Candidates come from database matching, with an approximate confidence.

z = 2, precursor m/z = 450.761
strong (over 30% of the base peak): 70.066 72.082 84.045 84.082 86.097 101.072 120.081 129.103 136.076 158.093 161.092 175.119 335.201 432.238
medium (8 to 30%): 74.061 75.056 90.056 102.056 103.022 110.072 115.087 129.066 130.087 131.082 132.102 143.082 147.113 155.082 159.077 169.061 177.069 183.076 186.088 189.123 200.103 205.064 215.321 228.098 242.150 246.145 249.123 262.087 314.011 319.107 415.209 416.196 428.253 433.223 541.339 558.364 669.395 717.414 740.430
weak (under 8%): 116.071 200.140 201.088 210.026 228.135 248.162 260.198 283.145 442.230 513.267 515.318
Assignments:
90.056  y1
161.092  y2
428.253  b4
541.339  b5
669.395  b6
335.201  b6²⁺
740.430  b7
143.082  y2-H2O
442.230  AELQ internal
72.082  V immonium
84.045  E-H2O immonium
84.082  K-NH3 immonium
86.097  L/I immonium
101.072  Q immonium
102.056  E immonium
Possible peptides:
  KVAELQAAA [0.99]
Chemical formula: C39H69N11O13
Intensity explained: 33%
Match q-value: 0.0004
Protein's organism: Ectocarpus siliculosus
Neutral mass: 899.507 Da

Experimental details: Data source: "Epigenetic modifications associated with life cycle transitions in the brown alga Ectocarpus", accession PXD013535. Sample species: Ectocarpus siliculosus. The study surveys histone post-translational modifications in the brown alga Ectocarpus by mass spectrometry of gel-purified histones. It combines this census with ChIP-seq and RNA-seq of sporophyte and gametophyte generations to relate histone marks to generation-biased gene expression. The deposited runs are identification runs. Sample details: strain: Ec32; material: histones from isolated nuclei; extract: acid-extracted histones, SDS-PAGE gel band, protease digest. For digestion, trypsin was used. MS/MS on Q Exactive HF-X, fragmentation by HCD.